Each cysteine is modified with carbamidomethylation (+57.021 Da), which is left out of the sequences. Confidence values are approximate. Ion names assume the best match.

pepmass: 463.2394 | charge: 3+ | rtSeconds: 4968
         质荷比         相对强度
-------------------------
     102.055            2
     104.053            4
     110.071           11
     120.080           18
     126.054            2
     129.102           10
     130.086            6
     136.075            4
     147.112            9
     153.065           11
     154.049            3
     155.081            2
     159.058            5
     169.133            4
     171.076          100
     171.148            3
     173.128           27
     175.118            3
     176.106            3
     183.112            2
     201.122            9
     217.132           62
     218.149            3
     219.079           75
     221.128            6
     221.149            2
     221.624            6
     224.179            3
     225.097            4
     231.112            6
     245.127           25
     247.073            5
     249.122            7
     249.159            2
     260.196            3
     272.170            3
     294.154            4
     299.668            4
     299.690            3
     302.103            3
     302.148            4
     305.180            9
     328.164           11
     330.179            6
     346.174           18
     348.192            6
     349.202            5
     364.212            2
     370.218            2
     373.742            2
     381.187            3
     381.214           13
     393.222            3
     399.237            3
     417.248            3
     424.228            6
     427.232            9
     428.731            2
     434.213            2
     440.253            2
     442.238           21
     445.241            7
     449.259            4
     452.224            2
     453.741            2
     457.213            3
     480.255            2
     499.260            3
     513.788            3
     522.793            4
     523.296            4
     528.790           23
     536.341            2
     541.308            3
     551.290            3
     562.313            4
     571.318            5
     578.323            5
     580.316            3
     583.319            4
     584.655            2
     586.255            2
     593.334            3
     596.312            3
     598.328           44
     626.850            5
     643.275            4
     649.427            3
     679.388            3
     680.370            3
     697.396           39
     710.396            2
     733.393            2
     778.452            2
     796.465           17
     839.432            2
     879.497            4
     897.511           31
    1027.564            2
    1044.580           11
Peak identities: 147.11 -> y1; 218.15 -> y2; 305.18 -> y3; 442.24 -> y4; 221.62 -> y4^2; 541.31 -> y5; 598.33 -> y6; 299.67 -> y6^2; 697.40 -> y7; 349.20 -> y7^2; 796.47 -> y8; 897.51 -> y9; 449.26 -> y9^2; 1044.58 -> y10; 522.79 -> y10^2; 571.32 -> y11^2; 381.21 -> y11^3; 247.07 -> b2; 129.10 -> y1-18; 130.09 -> y1-17; 201.12 -> y2-17; 424.23 -> y4-18; 523.30 -> y5-18; 580.32 -> y6-18; 679.39 -> y7-18; 680.37 -> y7-17; 778.45 -> y8-18; 879.50 -> y9-18; 440.25 -> y9-18^2; 513.79 -> y10-18^2; 562.31 -> y11-18^2; 219.08 -> a2; 217.13 -> PF-28 internal; 221.13 -> FT-28 internal; 225.10 -> HS internal; 231.11 -> FT-18 internal; 245.13 -> PF internal; 249.12 -> FT internal; 294.15 -> GVH internal; 328.16 -> PFT-18 internal; 330.18 -> FTV-18 internal; 346.17 -> PFT internal; 348.19 -> FTV internal; 381.19 -> GVHS internal; 393.22 -> VGVH internal; 445.24 -> PFTV internal; 104.05 -> Imm-M; 110.07 -> Imm-H; 120.08 -> Imm-F
Call: DMPFTVVGVHSAK, very strong, 99%
PTMs: none | Chemical formula: C62H98N16O18S | Monoisotopic mass: 1386.6966 Da | Precursor error: -0.1 ppm | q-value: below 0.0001 | Neutral mass: 1386.696 Da | Residues whose order the peaks leave open: D1-M2

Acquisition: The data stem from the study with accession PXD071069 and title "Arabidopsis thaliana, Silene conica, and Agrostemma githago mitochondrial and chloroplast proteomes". Conditions of this sample: organism: Arabidopsis thaliana; strain: Col-0; material: purified chloroplasts from rosette leaves; time: about 9 weeks after sowing; medium: potting mix, short day (10 h light); extract: PreOmics iST lysis, S-trap tryptic digest. The proteins underwent trypsin digestion. Precursors were fragmented using HCD; instrument: Q Exactive HF.